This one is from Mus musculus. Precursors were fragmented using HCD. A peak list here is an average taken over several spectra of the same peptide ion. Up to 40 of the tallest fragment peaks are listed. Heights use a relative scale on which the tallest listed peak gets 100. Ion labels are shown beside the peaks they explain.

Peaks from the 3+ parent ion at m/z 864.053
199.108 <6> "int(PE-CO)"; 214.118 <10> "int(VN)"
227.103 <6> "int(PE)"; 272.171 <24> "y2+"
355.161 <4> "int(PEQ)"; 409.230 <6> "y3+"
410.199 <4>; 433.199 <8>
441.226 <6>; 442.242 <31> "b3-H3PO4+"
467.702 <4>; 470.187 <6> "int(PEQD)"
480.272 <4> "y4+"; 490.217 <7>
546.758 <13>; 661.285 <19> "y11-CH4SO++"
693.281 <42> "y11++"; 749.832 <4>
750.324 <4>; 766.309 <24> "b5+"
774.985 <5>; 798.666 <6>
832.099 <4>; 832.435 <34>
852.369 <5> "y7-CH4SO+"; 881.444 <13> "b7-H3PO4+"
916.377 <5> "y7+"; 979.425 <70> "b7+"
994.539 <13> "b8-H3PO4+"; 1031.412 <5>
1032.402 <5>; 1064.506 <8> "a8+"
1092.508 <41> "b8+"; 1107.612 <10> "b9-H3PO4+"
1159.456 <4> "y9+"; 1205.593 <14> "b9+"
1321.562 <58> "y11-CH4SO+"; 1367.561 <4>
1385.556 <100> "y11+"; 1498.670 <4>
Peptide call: (+144.10)-LDS(+79.97)PEVNIIPEQDEC(+57.02)M(+15.99)AHPR (0.99)
PTMs: an iTRAQ 4-plex tag on the N-terminus, phosphorylation on S3, carbamidomethylation on C15 and oxidation on M16 | Protein: NK-tumor recognition protein (Nktr, P30415) | Position in protein: 1146-1165 | Species: Mus musculus | Stretches of unproven order: L1-E5, V6-N7, P10-E11, Q12-D13, E14-M16, P19-R20